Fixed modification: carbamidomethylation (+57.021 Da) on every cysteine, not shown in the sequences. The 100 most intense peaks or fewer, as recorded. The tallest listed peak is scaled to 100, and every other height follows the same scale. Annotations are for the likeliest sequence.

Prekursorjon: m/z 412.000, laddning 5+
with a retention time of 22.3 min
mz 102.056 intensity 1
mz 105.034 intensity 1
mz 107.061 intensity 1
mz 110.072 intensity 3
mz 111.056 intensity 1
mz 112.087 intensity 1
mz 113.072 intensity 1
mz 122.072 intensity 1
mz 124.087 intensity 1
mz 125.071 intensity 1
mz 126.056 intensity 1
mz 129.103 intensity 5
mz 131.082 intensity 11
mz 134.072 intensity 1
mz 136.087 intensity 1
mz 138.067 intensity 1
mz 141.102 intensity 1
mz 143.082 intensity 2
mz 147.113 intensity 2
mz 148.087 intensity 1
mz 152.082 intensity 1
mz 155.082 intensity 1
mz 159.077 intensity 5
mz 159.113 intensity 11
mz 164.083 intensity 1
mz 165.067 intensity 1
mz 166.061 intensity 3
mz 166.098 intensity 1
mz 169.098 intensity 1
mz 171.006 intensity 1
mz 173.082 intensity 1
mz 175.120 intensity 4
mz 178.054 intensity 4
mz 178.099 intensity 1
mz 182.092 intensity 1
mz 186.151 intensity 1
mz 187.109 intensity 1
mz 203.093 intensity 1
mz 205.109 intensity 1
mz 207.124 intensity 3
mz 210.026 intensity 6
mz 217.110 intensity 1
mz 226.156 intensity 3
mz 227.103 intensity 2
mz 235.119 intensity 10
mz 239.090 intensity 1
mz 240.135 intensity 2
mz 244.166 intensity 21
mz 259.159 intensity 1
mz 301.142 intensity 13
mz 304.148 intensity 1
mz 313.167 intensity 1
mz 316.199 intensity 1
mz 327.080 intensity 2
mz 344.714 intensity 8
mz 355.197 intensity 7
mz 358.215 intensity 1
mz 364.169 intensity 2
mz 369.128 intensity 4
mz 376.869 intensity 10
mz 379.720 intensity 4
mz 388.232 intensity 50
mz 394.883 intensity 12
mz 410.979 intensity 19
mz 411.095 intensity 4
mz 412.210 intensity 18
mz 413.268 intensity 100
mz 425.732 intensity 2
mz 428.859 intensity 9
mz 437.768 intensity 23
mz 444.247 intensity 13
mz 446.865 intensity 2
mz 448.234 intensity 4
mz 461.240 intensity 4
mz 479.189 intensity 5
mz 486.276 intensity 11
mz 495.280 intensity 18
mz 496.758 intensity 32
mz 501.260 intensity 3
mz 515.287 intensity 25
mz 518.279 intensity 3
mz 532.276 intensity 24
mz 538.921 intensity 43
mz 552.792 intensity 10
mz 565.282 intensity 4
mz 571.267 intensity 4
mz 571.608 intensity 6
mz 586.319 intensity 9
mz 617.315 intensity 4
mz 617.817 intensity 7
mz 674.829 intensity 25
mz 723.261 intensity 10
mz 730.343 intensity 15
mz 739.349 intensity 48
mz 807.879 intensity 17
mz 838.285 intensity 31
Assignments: 102.06 = imm(E) | 110.07 = imm(H) | 112.09 = imm(R-NH3) | 131.08 = a2 | 159.08 = b2 | 159.11 = int. SV-CO | 169.10 = int. SV-H2O | 175.12 = y1 | 187.11 = int. SV | 207.12 = int. PH-CO | 235.12 = int. PH | 259.16 = y7^3 | 344.71 = y6^2 | 355.20 = int. ASVP | 379.72 = y7-NH3^2 | 388.23 = y7^2 | 437.77 = y8^2 | 479.19 = int. PHED | 486.28 = y4-NH3 | 495.28 = y9^2 | 538.92 = y14^3 | 552.79 = y10^2 | 571.27 = y15^3 | 617.32 = y11^2 | 674.83 = y12^2 | 723.26 = int. PHEDED | 730.34 = y13-H2O^2 | 739.35 = y13^2 | 807.88 = y14^2
Peptide candidates:
1. SASVPHEDEDDVSGKATRR 99%
PTMs: none
Bond coverage: 12 of 18
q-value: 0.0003
From protein: Uncharacterized protein (CHLRE_14g614800v5, A0A2K3CXH2)
Location: 80-98
Observed mass: 2054.964 Da
Stretches of unproven order: S1-A2, S3-V4, G14-R18

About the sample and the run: Origin (species): Chlamydomonas reinhardtii. Experimental condition: material: isolated lipid droplets; treatment: nitrogen starvation; genotype: wild type. The digesting enzyme was trypsin. Instrument for these spectra: Q Exactive HF.